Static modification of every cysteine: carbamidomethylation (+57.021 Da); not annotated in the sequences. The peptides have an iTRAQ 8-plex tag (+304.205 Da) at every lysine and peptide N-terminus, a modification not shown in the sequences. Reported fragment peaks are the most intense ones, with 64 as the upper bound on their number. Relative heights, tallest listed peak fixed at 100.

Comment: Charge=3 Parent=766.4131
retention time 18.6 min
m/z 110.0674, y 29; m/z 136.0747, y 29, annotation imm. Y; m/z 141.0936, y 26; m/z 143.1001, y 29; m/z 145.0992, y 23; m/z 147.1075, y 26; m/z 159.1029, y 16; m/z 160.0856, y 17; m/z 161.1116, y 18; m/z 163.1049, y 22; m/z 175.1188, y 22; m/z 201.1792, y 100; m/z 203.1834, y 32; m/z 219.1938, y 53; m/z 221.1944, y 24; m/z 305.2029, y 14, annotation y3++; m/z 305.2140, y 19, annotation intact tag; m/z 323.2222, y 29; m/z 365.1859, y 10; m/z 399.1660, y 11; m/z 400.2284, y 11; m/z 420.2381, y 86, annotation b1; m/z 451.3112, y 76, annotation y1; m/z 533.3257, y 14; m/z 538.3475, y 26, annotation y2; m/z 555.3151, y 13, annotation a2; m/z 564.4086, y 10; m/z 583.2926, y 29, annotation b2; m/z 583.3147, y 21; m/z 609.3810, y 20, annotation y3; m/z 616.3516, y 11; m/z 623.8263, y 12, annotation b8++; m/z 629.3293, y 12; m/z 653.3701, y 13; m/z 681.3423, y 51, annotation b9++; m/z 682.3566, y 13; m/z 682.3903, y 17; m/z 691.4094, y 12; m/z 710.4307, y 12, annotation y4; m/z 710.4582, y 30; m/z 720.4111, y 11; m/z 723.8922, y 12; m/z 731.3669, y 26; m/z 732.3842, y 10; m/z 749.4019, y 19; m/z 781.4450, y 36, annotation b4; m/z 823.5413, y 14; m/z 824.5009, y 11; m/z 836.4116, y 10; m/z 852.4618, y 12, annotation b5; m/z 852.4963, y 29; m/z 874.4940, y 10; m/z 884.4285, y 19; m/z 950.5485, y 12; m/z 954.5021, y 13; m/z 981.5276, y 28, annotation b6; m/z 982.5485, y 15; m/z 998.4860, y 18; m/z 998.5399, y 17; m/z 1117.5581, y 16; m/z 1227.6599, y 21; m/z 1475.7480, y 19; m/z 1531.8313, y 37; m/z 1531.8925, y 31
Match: DYVVAEHQDLLTASK
How sure: high, 99%
Mods: only the fixed ones; Molecular formula: C88[13C]14H165N25[15N]2O32; Error: -15.2 ppm; Intensity explained: 31%; Observed mass: 2296.217 Da

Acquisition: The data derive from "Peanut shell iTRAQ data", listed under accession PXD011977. Source species: Arachis hypogaea. Sample details: run type: fraction series; material: shell; extract: high-pH reversed-phase peptide fraction; itraq channels: mixed treatment conditions. Protein cleavage by trypsin. Measurements were performed with TripleTOF 5600 as the instrument.